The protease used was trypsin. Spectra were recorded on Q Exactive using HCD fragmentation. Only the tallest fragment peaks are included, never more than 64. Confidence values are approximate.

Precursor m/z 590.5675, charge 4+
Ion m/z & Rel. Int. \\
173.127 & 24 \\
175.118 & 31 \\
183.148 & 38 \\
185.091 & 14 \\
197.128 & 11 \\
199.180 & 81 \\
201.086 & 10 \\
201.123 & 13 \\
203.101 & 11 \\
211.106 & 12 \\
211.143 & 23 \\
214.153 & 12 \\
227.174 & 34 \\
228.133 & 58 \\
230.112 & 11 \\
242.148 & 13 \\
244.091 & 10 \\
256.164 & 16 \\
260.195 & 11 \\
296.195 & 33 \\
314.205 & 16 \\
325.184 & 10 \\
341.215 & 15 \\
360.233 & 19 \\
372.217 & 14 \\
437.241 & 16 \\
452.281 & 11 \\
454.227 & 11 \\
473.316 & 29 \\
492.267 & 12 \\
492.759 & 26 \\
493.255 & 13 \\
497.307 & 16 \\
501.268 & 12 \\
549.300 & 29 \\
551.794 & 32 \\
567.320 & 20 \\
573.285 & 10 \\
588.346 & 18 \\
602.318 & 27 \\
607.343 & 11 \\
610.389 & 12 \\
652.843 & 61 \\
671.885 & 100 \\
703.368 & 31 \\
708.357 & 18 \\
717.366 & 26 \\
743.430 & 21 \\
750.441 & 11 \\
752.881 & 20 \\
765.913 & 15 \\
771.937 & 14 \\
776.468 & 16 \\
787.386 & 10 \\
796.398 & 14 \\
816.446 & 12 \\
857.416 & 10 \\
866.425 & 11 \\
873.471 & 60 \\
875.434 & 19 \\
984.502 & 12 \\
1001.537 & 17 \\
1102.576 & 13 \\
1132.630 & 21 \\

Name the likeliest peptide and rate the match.
GVVQLLGTSAETTTQGLDDLGKR
Conf.: firm

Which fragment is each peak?
199.180 = int LL-CO, 652.843 = y_12^2, 873.471 = y_8, 228.133 = int VQ, 227.174 = int LL, 551.794 = y_10^2, 703.368 = y_6, 175.118 = y_1, 473.316 = y_4, 602.318 = y_11^2, 717.366 = y_13^2, 492.759 = y_9-NH3^2, 752.881 = y_14^2, 875.434 = y_17^2, 360.233 = y_3, 708.357 = y_13-H2O^2, 588.346 = y_5, 1001.537 = y_9, 497.307 = b_5, 256.164 = b_3, 437.241 = y_8^2, 341.215 = int VQL, 185.091 = int TT-H2O, 796.398 = y_15^2, 1102.576 = y_10, 242.148 = int QL, 214.153 = int QL-CO, 492.267 = y_9-H2O^2, 501.268 = y_9^2, 816.446 = y_7, 610.389 = b_6, 984.502 = y_9-NH3, 866.425 = y_17-H2O^2, 230.112 = int TQ, 203.101 = int TT, 750.441 = b_8-H2O, 201.086 = int AE, 787.386 = y_15-H2O^2

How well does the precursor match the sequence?
With a calculated m/z of 590.5670, the error comes to +0.8 ppm.

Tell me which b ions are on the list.
b3, b5 and b6.